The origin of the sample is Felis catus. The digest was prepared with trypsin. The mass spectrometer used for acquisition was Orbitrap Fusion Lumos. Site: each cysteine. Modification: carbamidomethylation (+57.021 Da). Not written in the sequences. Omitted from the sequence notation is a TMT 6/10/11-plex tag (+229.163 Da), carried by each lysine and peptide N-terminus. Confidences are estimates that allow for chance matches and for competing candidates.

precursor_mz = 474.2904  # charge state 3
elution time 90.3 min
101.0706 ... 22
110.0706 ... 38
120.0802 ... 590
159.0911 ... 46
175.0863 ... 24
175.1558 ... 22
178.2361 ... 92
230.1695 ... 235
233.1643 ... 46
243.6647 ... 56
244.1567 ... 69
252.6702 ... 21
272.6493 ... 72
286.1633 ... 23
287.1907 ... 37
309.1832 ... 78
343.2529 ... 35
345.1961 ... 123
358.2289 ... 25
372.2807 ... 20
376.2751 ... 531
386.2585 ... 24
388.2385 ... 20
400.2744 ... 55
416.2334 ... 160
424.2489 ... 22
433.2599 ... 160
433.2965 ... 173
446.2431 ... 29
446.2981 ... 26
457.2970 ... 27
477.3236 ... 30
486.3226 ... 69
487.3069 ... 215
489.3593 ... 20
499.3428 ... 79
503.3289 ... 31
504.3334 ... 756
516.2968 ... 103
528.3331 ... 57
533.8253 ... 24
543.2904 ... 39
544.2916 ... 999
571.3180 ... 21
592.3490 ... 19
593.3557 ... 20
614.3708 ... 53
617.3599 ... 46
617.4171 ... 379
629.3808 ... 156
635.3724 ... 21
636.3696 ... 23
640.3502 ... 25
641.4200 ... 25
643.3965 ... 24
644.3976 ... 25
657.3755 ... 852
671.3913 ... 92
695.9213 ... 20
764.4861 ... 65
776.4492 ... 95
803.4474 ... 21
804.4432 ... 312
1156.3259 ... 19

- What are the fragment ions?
  376.28	y1 +K
504.33	y2 +Q
252.67	y2++
617.42	y3 +I
764.49	y4 +F
345.20	b1 +D
416.23	b2 +A
544.29	b3 +Q
657.38	b4 +L
804.44	b5 +F
486.32	y2-H2O
487.31	y2-NH3
244.16	y2-NH3++
640.35	b4-NH3
388.24	a2
516.30	a3
629.38	a4
776.45	a5
101.07	imm. Q
120.08	imm. F
230.17	tag ion

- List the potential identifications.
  {"DAQLFIQK": "confident, 99%"}

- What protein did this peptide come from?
  Catalase (CAT, P00432, Bos taurus), residues 469 to 476 (not unique: other genes encoding it, 1).

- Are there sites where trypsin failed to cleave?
  No, none.

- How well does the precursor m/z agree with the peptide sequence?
  The theoretical value, m/z 474.2903, yields a relative error of +0.2 ppm.